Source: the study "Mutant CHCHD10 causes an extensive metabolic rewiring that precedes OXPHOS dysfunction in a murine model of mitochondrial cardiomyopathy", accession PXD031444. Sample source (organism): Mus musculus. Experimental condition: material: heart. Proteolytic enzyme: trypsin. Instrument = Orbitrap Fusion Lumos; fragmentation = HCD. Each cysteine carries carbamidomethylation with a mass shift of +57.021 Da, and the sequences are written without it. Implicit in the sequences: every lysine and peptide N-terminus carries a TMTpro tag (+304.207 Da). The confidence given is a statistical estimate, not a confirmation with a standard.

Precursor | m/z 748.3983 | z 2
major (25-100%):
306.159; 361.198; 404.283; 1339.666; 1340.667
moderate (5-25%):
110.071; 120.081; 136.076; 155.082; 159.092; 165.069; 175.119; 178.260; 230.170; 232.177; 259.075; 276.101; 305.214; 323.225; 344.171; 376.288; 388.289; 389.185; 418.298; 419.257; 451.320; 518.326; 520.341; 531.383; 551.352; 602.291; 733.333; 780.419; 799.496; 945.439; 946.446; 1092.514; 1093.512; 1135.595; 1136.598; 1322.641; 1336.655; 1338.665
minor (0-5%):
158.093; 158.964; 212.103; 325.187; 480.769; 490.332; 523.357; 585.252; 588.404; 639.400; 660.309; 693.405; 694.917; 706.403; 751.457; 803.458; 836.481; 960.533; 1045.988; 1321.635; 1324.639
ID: VFPTSPSDWR
Match probability: 0.98
Modifications: only the fixed ones | Molecular formula: C63[13C]7H103N15[15N]2O19 | Calculated monoisotopic mass: 1494.7792 Da | Explained intensity: 39% | Bond coverage: 5 of 9 | Protein's organism: Mus musculus | Residues whose order the peaks leave open: P3-S5, P6-D8
Explained peaks:
120.081	immonium F
158.093	y1-NH3
159.092	immonium W
175.119	y1
305.214	whole tag
344.171	y2-NH3
361.198	y2
376.288	a1
404.283	b1
523.357	a2
551.352	b2
585.252	int(PTSPSD)
660.309	y5
836.481	b5
945.439	y8
1092.514	y9
1135.595	b8